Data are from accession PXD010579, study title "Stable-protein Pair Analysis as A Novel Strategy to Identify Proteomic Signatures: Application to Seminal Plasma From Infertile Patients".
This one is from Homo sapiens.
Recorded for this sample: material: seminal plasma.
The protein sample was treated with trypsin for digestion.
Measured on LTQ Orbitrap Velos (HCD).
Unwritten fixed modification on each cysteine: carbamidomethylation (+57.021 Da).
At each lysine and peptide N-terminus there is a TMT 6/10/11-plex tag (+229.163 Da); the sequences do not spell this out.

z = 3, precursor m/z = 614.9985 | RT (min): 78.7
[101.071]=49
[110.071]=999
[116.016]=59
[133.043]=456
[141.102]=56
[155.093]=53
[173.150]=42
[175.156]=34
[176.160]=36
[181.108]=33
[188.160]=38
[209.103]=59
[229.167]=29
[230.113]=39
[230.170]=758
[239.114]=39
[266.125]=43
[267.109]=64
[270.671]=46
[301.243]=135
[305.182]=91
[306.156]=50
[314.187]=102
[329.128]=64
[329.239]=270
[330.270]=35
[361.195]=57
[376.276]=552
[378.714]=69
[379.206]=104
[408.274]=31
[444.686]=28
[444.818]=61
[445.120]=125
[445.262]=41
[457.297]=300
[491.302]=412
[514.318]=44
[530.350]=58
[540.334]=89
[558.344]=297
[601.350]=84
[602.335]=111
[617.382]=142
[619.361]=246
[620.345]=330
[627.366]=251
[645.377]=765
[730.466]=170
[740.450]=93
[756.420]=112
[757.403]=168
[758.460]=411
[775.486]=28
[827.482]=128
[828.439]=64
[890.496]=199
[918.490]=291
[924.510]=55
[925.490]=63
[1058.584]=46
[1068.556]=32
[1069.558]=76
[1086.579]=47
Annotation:
376.276 y1 +K
491.302 y2 +D
620.345 y3 +Q(+0.98)
757.403 y4 +H
379.206 y4^2
828.439 y5 +A
925.490 y6 +P
329.239 b1 +V
457.297 b2 +Q
558.344 b3 +T
645.377 b4 +S
758.460 b5 +L
918.490 b6 +C
1086.579 b8 +PA
602.335 y3-18
540.334 b3-18
627.366 b4-18
740.450 b5-18
1069.558 b8-17
301.243 a1
530.350 a3
617.382 a4
730.466 a5
890.496 a6
1058.584 a8
181.108 internal AH-28
209.103 internal AH
230.113 internal QT
239.114 internal HQ(+0.98)-28
267.109 internal HQ(+0.98)
306.156 internal PAH
329.128 internal CPA
101.071 imm. Q
110.071 imm. H
133.043 imm. C(cam)
230.170 cleaved tag
Peptide call: VQTSLCPAHQ(+0.98)DK
Conf.: moderate, 80%